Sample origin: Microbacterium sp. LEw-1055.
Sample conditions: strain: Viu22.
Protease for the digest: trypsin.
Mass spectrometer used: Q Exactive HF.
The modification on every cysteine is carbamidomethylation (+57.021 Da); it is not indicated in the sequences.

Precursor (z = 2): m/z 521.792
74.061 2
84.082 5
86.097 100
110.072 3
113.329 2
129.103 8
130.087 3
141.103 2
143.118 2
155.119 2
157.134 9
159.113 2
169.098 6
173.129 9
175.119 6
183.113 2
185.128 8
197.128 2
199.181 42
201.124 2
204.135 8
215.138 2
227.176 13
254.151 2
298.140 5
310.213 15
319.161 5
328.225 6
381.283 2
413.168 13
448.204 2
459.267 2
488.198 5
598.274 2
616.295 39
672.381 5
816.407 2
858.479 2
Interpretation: LLTVPAEDGK
Match probability: 99%
Modified residues: none
Molecular formula: C46H79N11O16
Theoretical neutral mass: 1041.5706 Da
Explained intensity: 85%
Bonds covered: 6 of 9
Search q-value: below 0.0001
Measured neutral mass: 1041.569 Da
Order taken from the database: P5-A6, G9-K10
Identified fragments:
mz,ion
74.06,Imm-T
84.08,Imm-K-NH3
86.10,Imm-L/I
129.10,y1-H2O
130.09,y1-NH3
141.10,PA-CO internal
169.10,PA internal
173.13,TV-CO internal
183.11,TV-H2O internal
197.13,VP internal
199.18,a2
201.12,TV internal
204.14,y2
215.14,LT internal
227.18,b2
298.14,PAE internal
310.21,b3-H2O
319.16,y3
328.23,b3
413.17,PAED internal
448.20,y4
616.30,y6
816.41,y8